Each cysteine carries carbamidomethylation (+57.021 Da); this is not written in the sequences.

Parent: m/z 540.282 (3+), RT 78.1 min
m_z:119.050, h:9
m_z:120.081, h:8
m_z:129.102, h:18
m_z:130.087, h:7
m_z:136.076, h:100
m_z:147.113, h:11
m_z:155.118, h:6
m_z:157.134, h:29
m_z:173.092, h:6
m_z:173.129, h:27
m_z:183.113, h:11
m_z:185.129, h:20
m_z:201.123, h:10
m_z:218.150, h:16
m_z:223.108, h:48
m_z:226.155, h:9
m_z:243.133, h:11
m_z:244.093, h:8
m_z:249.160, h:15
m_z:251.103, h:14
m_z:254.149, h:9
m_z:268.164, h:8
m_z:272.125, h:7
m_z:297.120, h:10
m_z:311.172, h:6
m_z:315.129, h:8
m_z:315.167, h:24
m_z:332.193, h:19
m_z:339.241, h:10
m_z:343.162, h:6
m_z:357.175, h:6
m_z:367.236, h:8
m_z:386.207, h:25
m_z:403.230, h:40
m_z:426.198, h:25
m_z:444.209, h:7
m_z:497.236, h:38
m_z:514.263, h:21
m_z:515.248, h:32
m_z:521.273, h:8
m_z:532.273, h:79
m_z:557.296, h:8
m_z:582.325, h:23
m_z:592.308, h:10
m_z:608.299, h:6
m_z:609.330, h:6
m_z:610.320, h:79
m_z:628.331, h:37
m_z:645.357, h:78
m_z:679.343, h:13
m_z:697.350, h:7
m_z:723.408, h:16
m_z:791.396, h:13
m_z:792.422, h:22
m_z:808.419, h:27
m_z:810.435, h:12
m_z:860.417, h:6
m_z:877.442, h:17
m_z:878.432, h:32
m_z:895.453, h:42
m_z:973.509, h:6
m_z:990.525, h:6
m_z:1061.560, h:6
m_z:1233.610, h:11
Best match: no peptide assigned
Precursor neutral mass: 1617.824 Da

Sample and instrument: The sample derives from Segatella baroniae B14. Sample details: strain: B14; material: cells; medium: M2-B. The protease used was trypsin. The mass spectrometer used was Q Exactive HF, with HCD as the fragmentation method.